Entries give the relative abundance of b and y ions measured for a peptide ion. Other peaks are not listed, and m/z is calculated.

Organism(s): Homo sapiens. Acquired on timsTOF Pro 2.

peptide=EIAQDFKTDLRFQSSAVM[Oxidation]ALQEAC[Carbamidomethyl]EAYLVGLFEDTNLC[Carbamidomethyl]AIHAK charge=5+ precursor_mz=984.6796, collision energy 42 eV
BEGIN PEAKS
[243.134,100] b2,
[355.209,34] y3,
[442.230,60] b4,
[539.330,30] y5,
[636.306,72] y11++,
[699.361,25] y6,
[704.325,15] b6,
[766.382,11] y13++,
[794.893,90] y14++,
[796.907,52] b13++,
[812.445,11] y7,
[844.427,62] y15++,
[919.458,16] b16++,
[926.488,30] y8,
[968.992,57] b17++,
[982.501,53] y17++,
[1018.020,43] y18++,
[1027.535,41] y9,
[1042.510,97] b18++,
[1048.495,28] b9,
[1078.028,17] b19++,
[1134.570,37] b20++,
[1142.562,11] y10,
[1162.556,75] y20++,
[1198.075,28] y21++,
[1198.599,26] b21++,
[1262.596,28] y22++,
[1263.121,37] b22++,
[1271.605,52] y11,
[1298.639,48] b23++,
[1326.625,29] y23++,
[1378.655,29] b24++,
[1383.167,28] y24++,
[1418.686,11] y25++,
[1443.176,23] b25++,
[1588.779,11] y14,
[1687.847,44] y15
END PEAKS

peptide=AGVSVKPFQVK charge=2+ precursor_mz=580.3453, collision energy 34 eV
BEGIN PEAKS
[315.166,17] b4,
[374.240,15] y3,
[414.235,55] b5,
[521.308,7] y4,
[542.330,19] b6,
[618.361,100] y5,
[639.382,8] b7,
[746.456,42] y6,
[786.451,30] b8,
[845.524,18] y7,
[914.509,8] b9,
[932.556,29] y8,
[1031.625,9] y9
END PEAKS

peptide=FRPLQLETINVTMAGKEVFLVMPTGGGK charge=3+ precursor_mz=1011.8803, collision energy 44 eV
BEGIN PEAKS
[304.177,78] b2,
[493.277,55] b8++,
[516.278,100] y6,
[606.840,35] b10++,
[647.318,54] y7,
[656.375,68] b11++,
[710.387,33] y14++,
[746.387,74] y8,
[836.448,81] b15++,
[859.471,27] y9,
[884.499,13] b7,
[965.017,14] b17++,
[968.505,13] y19++,
[985.547,33] b8,
[1006.539,68] y10,
[1014.551,51] b18++,
[1088.085,82] b19++,
[1098.631,40] b9,
[1144.627,54] b20++,
[1212.674,60] b10,
[1234.650,46] y12,
[1259.682,32] b22++,
[1260.664,31] y24++,
[1362.745,26] y13,
[1490.804,13] y15
END PEAKS

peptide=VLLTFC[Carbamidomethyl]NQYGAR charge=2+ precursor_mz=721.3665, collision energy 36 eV
BEGIN PEAKS
[213.160,25] b2,
[303.178,61] y3,
[326.244,48] b3,
[427.292,67] b4,
[466.241,90] y4,
[574.360,14] b5,
[594.299,84] y5,
[708.342,100] y6,
[868.373,71] y7,
[1015.441,58] y8,
[1116.489,92] y9,
[1229.573,95] y10,
[1342.657,19] y11
END PEAKS

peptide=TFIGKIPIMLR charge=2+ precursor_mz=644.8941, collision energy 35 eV
BEGIN PEAKS
[249.123,15] b2,
[288.203,6] y2,
[362.207,16] b3,
[419.229,23] b4,
[419.243,28] y3,
[547.324,24] b5,
[629.380,100] y5,
[660.408,30] b6,
[742.464,28] y6,
[870.545,34] b8,
[870.559,19] y7,
[927.581,48] y8,
[1040.665,57] y9,
[1187.733,6] y10
END PEAKS

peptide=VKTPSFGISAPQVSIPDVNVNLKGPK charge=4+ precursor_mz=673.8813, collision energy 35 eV
BEGIN PEAKS
[301.187,7] y3,
[329.218,18] b3,
[359.200,17] b7++,
[429.282,71] y4,
[484.798,36] y9++,
[513.303,25] b5,
[542.311,32] y10++,
[542.366,18] y5,
[543.303,59] b11++,
[590.838,100] y11++,
[647.380,17] y12++,
[656.409,58] y6,
[690.896,18] y13++,
[717.393,20] b7,
[740.430,17] y14++,
[755.477,22] y7,
[804.459,40] y15++,
[805.451,27] b16++,
[830.477,8] b8,
[852.986,33] y16++,
[869.520,25] y8,
[917.509,45] b9,
[968.589,8] y9,
[988.546,60] b10,
[988.562,8] y19++,
[1083.616,8] y10,
[1180.668,53] y11,
[1182.650,25] y23++,
[1213.658,16] b12,
[1293.753,9] y12,
[1380.785,28] y13,
[1399.758,19] b14,
[1479.853,7] y14
END PEAKS

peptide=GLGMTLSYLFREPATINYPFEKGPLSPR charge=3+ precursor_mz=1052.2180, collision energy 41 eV
BEGIN PEAKS
[228.134,54] b3,
[359.204,66] y3,
[377.732,24] y7++,
[564.314,100] y10++,
[569.341,51] y5,
[626.362,55] y6,
[759.409,62] y13++,
[893.978,67] y16++,
[1014.517,37] b18++,
[1030.568,14] y9,
[1110.084,13] y19++,
[1127.621,13] y10,
[1239.655,72] b11,
[1248.158,14] y21++,
[1265.146,51] b22++,
[1342.183,29] b24++,
[1348.216,20] y23++,
[1398.725,13] b25++,
[1398.740,37] y24++
END PEAKS

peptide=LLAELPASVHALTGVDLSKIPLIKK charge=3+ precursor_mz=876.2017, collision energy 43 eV
BEGIN PEAKS
[298.213,17] b3,
[427.255,90] b4,
[520.366,56] y9++,
[598.429,100] y5,
[736.927,40] b15++,
[1031.588,36] b10,
[1039.724,83] y9,
[1044.133,48] y20++,
[1165.196,17] y22++,
[1200.715,56] y23++,
[1310.841,16] y12
END PEAKS

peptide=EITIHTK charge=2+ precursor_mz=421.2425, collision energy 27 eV
BEGIN PEAKS
[248.160,50] y2,
[385.219,100] y3,
[498.303,27] y4,
[594.325,50] b5,
[599.351,63] y5
END PEAKS

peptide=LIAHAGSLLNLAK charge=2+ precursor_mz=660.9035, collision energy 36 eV
BEGIN PEAKS
[227.175,40] b2,
[331.234,18] y3,
[435.271,59] b4,
[445.277,19] y4,
[506.309,92] b5,
[558.361,13] y5,
[563.330,31] b6,
[650.362,62] b7,
[671.445,22] y6,
[763.446,47] b8,
[815.499,49] y8,
[876.530,29] b9,
[886.536,100] y9,
[990.573,23] b10,
[1023.595,25] y10,
[1094.632,43] y11,
[1103.657,38] b11,
[1174.694,18] b12,
[1207.716,22] y12
END PEAKS

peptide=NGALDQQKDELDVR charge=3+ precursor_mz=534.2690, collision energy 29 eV
BEGIN PEAKS
[243.109,17] b3,
[274.187,100] y2,
[356.193,9] b4,
[389.214,32] y3,
[428.220,32] b8++,
[437.735,23] y7++,
[501.764,48] y8++,
[502.298,15] y4,
[565.794,20] y9++,
[599.278,36] b6,
[606.796,7] b11++,
[623.307,82] y10++,
[631.341,40] y5,
[679.849,82] y11++,
[715.368,17] y12++,
[727.337,20] b7,
[743.878,30] y13++,
[746.368,46] y6,
[874.463,26] y7,
[970.459,34] b9,
[1002.521,15] y8,
[1130.580,13] y9,
[1245.607,13] y10
END PEAKS

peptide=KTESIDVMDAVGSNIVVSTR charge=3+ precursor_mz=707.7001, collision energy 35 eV
BEGIN PEAKS
[363.199,29] y3,
[452.726,25] b8++,
[462.267,79] y4,
[510.239,73] b9++,
[516.296,41] y10++,
[559.309,48] b5,
[561.336,100] y5,
[595.292,51] b11++,
[667.319,30] b13++,
[674.336,92] b6,
[674.420,31] y6,
[773.404,61] b7,
[780.882,51] b15++,
[788.462,34] y7,
[875.495,64] y8,
[904.444,31] b8,
[932.516,80] y9,
[1019.471,27] b9,
[1031.584,12] y10,
[1090.509,45] b10,
[1189.577,25] b11,
[1217.648,48] y12,
[1246.598,27] b12,
[1447.673,27] b14
END PEAKS

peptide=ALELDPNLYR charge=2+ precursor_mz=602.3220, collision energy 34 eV
BEGIN PEAKS
[314.171,8] b3,
[338.182,7] y2,
[565.309,10] y4,
[662.362,100] y5,
[777.389,11] y6,
[890.473,17] y7,
[1019.516,21] y8
END PEAKS